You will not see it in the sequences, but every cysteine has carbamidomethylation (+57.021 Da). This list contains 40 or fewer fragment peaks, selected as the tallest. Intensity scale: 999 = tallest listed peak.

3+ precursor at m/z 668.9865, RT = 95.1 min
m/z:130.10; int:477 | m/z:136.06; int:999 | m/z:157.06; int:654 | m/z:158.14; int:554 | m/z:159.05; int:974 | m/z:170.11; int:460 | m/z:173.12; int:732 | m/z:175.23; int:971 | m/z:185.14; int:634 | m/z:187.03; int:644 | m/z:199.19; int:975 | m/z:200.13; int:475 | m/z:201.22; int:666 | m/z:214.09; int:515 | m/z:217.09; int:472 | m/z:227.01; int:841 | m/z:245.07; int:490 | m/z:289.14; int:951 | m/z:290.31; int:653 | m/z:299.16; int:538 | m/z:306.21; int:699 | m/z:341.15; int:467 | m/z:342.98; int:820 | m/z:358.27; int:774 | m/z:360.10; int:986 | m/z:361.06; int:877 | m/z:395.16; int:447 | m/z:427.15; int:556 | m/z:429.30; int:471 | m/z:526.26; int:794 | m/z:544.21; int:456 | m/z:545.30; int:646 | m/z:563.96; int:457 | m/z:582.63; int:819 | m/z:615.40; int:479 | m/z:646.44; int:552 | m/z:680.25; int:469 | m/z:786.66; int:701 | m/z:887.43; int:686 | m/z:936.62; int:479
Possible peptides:
* WFLDEVATTTWEVHDR - 0.90
Modifications: none
Theoretical neutral mass: 2003.9377 Da
Share of listed intensity explained: 15%
Bonds covered: 3 of 15
Residues the ladder does not order: W1-E12, H14-D15
Assigned peaks: 159.05 imm W, 175.23 y(1), 306.21 a(2), 427.15 y(3), 526.26 y(4)

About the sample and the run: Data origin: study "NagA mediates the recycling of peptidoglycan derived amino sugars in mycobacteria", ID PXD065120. Sample organism: Mycolicibacterium smegmatis. Experimental condition: material: whole cells; medium: Middlebrook 7H9; time: mid-exponential phase (OD600 0.8); genotype: nagA deletion mutant. enzyme=trypsin. The measurements were made on Orbitrap Fusion. Expect fragment mass errors of up to 0.5 m/z.